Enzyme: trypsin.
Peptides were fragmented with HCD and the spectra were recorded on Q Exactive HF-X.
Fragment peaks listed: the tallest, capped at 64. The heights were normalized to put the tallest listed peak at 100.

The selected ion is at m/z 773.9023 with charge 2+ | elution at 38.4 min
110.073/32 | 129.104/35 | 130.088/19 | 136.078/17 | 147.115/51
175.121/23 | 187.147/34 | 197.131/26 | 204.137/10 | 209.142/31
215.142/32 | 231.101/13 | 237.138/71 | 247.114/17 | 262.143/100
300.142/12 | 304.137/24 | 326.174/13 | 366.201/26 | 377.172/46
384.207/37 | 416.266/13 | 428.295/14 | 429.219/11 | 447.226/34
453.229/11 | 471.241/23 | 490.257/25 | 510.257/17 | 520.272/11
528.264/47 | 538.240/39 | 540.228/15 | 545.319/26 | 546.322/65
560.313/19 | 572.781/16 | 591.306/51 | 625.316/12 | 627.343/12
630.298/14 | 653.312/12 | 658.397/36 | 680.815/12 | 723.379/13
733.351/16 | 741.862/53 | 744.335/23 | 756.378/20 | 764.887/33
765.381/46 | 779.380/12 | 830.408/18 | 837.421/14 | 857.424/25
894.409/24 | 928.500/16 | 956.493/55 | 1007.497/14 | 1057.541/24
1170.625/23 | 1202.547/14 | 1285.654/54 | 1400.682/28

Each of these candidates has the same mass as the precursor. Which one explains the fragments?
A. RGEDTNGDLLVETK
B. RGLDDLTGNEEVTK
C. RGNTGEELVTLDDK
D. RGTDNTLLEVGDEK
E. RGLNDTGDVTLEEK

Candidate C.

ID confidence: 0.99
Peaks accounted for: y2 262.143 | b9 956.493 | b12 1285.654 | y1 147.115 | y5 591.306 | p-NH3^2 765.381 | y3 377.172 | y1-H2O 129.104 | p-H2O^2 764.887 | b13 1400.682 | b8 857.424 | y4 490.257 | b10 1057.541 | b7 744.335 | b11 1170.625 | y1-NH3 130.088 | a9 928.500 | b10-H2O^2 520.272